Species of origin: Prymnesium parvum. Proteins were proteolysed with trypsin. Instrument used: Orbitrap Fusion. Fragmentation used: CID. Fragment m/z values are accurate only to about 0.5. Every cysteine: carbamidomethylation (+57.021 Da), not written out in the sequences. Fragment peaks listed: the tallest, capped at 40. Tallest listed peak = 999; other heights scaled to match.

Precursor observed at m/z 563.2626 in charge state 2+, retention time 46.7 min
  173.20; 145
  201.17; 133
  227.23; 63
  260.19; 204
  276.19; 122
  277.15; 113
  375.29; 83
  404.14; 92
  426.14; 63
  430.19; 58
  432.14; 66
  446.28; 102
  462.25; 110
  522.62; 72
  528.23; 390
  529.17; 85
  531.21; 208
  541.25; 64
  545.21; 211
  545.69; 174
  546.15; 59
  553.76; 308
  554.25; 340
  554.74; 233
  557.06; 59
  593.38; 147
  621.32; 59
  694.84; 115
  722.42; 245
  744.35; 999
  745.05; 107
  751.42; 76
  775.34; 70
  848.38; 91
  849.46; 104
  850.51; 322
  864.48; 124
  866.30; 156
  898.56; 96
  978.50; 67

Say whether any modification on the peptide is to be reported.
Yes, the peptide is modified: oxidation on M1.

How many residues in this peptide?
9 residues long.

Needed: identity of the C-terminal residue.
Lysine, symbol K.

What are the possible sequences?
M(+15.99)QQEFADLK
Conf.: 0.99

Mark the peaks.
{"y2": 260.19, "b2": 276.19, "y3": 375.29, "b3": 404.14, "y4": 446.28, "prec-H2O++": 554.25, "y5": 593.38, "y6": 722.42, "b6": 751.42, "b7-H2O": 848.38, "y7": 850.51, "b7": 866.30, "y8": 978.50}

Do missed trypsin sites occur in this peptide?
None were missed.